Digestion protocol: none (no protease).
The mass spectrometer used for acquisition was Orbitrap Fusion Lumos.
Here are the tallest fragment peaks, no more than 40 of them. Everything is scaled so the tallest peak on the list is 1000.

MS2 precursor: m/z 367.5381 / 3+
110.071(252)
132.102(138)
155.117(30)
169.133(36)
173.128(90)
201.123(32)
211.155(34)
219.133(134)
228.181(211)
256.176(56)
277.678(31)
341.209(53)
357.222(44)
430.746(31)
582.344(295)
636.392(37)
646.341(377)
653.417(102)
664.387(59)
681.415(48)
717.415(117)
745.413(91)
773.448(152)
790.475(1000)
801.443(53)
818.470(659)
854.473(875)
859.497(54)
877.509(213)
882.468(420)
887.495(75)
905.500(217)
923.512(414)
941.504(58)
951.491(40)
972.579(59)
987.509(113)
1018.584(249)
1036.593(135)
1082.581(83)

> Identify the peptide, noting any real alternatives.
RVM(ox)SRVHSL
Match confidence: very high

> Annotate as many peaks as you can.
110.071 H immonium
132.102 y1
201.123 y2-H2O
219.133 y2
228.181 a2
256.176 b2
582.344 b5-CH4SO
646.341 b5
681.415 b6-CH4SO
717.415 a6
745.413 b6
818.470 b7-CH4SO
854.473 a7
882.468 b7
905.500 b8-CH4SO
951.491 b8-H2O

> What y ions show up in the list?
y1 and y2.

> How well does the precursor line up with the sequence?
The error is +0.4 ppm relative to the theoretical m/z of 367.5380.

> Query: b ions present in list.
b2, b5, b6 and b7.

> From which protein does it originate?
SUN domain-containing protein 2 (SUN2, Q9UH99, Homo sapiens), residues 275 to 283.